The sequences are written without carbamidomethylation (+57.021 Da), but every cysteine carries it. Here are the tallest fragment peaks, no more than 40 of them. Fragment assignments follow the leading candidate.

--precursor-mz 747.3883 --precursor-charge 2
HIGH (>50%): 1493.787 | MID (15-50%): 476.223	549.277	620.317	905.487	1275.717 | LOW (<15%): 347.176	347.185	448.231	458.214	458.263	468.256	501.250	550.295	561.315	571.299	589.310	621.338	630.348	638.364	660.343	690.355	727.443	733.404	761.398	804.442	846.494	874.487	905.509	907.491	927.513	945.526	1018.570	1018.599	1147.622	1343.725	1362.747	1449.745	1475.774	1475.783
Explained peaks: 549.277 is y5, 620.317 is y6, 733.404 is y7, 804.442 is y8, 905.487 is y9, 1018.570 is y10, 1147.622 is y11, 1275.717 is y12, 638.364 is y12^2+, 1362.747 is y13, 347.176 is b3, 476.223 is b4, 589.310 is b5, 690.355 is b6, 761.398 is b7, 874.487 is b8, 945.526 is b9, 458.214 is b4-H2O, 571.299 is b5-H2O, 927.513 is b9-H2O, 448.231 is a4, 561.315 is a5, 846.494 is a8, 1493.787 is prec
Candidate: MSKEITALAPSSMK - secure
PTMs: none | Chemical formula: C63H112N16O21S2 | Precursor error: -0.6 ppm | Share of listed intensity explained: 84% | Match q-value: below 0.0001 | Measured neutral mass: 1492.762 Da | Residues the ladder does not order: P10-K14

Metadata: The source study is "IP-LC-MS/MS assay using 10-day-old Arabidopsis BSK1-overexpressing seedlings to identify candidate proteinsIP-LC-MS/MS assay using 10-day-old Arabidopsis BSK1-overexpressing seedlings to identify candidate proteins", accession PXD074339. Sample source (organism): Arabidopsis thaliana. The study seeks proteins that interact with the kinase BSK1 in Arabidopsis. The sample was digested using trypsin. Instrument and fragmentation method: timsTOF Pro, CID.